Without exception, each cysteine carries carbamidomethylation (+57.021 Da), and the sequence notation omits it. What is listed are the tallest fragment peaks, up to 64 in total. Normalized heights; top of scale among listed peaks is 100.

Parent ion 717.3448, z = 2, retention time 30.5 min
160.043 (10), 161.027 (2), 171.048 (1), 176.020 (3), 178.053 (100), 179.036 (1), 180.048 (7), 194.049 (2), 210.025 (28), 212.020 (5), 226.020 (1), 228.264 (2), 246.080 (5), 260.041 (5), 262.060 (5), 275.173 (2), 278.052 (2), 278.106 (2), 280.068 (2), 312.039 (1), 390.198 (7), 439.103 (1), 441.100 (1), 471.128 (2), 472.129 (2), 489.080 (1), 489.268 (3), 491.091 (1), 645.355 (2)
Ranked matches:
- FGNNNNQGVVN(deam)GAK [85%]
- anything else [15%]
Mods: deamidation on N11
Elemental formula: C59H92N20O22
Theoretical neutral mass: 1432.6695 Da
Mass error: +3.9 ppm
Share of listed intensity explained: 7%
Cleavages seen: 4 of 13
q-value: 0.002
Order not shown by the fragments: F1-Q7, G8-V9, G12-K14
Peak annotations: 275.173 y3+; 390.198 y4+; 489.268 y5+; 645.355 y7+

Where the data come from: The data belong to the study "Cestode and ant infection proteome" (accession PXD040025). The material is from Temnothorax nylanderi. The peptides result from digestion with trypsin. Tandem mass spectra were obtained on Q Exactive HF by means of HCD fragmentation.